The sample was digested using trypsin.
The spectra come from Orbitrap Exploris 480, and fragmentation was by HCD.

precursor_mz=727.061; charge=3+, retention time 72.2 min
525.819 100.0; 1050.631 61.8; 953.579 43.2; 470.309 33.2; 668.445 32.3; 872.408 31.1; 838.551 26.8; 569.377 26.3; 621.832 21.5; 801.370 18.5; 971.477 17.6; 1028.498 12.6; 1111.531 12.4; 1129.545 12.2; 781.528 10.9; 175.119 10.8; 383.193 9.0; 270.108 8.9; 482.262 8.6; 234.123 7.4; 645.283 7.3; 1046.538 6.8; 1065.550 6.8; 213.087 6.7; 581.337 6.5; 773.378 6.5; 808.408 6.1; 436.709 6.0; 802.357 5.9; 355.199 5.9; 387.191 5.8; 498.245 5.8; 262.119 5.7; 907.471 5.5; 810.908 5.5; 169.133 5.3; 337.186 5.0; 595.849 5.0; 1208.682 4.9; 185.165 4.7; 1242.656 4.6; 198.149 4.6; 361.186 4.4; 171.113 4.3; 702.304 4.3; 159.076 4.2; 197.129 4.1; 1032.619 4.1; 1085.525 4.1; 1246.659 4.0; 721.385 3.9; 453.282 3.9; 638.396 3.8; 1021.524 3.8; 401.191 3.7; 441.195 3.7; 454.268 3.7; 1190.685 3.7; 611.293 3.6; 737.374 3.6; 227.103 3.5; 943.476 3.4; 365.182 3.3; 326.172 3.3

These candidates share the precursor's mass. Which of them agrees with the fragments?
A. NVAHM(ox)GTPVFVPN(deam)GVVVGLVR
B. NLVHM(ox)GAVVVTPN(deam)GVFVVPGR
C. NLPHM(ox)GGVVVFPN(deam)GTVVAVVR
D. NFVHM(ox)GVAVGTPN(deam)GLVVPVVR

Answer D: NFVHM(ox)GVAVGTPN(deam)GLVVPVVR. The number of matched b and y ions is 1 for A, 2 for B, 1 for C and 21 for D.

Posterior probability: 0.99
Peak assignments:
  159.076 int GT
  169.133 int VP-CO
  171.113 int VA
  175.119 y1
  197.129 int VP
  213.087 int PN(deam)
  234.123 a2
  262.119 b2
  270.108 int PN(deam)G
  355.199 int VGTP
  361.186 b3
  383.193 int PN(deam)GL
  401.191 b7²⁺
  436.709 b8²⁺
  453.282 y4-NH3
  470.309 y4
  482.262 int PN(deam)GLV
  498.245 b4
  525.819 y10²⁺
  569.377 y5
  595.849 y12-H2O²⁺
  645.283 b5
  668.445 y6
  702.304 b6
  721.385 precursor-NH3³⁺
  737.374 b7-CH4SO
  773.378 a7
  781.528 y7
  801.370 b7
  808.408 b8-CH4SO
  838.551 y8
  872.408 b8
  943.476 a9
  953.579 y9
  971.477 b9
  1028.498 b10
  1050.631 y10
  1065.550 b11-CH4SO
  1111.531 b11-H2O
  1129.545 b11
  1190.685 y12-H2O